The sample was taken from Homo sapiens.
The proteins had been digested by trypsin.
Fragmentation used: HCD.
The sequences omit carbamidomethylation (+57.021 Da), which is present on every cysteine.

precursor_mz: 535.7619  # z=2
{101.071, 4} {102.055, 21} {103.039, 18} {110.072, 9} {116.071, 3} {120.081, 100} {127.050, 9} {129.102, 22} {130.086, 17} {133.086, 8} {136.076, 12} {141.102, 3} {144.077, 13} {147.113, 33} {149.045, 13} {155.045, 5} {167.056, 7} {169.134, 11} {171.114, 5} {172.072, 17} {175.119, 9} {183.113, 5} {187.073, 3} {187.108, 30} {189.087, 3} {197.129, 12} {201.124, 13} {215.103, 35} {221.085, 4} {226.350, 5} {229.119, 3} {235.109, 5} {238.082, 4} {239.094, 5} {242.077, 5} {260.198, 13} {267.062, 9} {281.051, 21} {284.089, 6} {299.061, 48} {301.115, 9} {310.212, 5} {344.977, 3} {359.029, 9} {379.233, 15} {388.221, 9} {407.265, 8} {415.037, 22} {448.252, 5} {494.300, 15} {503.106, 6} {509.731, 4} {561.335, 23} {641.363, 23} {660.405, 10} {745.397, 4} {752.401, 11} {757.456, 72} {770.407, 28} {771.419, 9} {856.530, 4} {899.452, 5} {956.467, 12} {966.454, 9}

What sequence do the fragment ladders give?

The precursor ion (m/z 535.7619, charge 2+) has a neutral mass of 1069.509 Da.

y series (read from the C-terminus; start 19.018, water plus a proton):
y1 147.113: +128.095 = K
y2 260.198: +113.085 = L/I
y3 407.265: +147.067 = F
y4 494.300: +87.035 = S
y5 641.363: +147.063 = F
y6 770.407: +129.044 = E
y7 899.452: +129.045 = E
y8 956.467: +57.015 = G
Last y -> MH+ (whole peptide): 114.05 = N

Starting from a proton (1.007), the b series reads from the N-terminus:
b2 172.072: +171.065 = a gap, perhaps G + N
b3 301.115: +129.043 = E

The sequence assigned to this spectrum is NGEEFSFLK, and its computed mass is 1069.508 Da. The masses do not tell L from I, so that choice is not read from the ladders.

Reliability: very strong
Marked peaks: 102.055 E immonium, 120.081 F immonium, 129.102 y1-H2O, 130.086 y1-NH3, 144.077 a2, 147.113 y1, 155.045 b2-NH3, 172.072 b2, 260.198 y2, 284.089 b3-NH3, 301.115 b3, 407.265 y3, 494.300 y4, 641.363 y5, 752.401 y6-H2O, 770.407 y6, 899.452 y7, 956.467 y8